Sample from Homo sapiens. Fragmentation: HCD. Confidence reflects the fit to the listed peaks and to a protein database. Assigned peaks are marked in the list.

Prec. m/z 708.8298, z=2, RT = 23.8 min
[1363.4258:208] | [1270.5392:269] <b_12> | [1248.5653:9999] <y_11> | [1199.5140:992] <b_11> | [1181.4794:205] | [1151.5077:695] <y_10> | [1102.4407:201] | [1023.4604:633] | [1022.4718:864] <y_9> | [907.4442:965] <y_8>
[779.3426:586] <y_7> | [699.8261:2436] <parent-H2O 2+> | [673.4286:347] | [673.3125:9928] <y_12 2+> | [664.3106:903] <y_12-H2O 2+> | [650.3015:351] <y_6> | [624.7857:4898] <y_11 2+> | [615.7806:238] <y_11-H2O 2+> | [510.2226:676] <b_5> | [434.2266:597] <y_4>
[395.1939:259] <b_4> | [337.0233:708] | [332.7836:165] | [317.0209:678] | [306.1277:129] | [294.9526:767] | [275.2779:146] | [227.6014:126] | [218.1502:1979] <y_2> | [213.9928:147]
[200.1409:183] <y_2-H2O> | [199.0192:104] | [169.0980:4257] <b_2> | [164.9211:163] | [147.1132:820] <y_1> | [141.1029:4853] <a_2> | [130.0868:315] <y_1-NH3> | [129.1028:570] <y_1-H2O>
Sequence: APPEDKESESEAK
Est. probability: 99%
Formula: C58H93N15O26
Calculated mass: 1415.6416 Da
Precursor error: +2.4 ppm
Backbone bonds with an ion: 10 of 12
From protein: Phosphatidate cytidylyltransferase 2 (CDS2, O95674)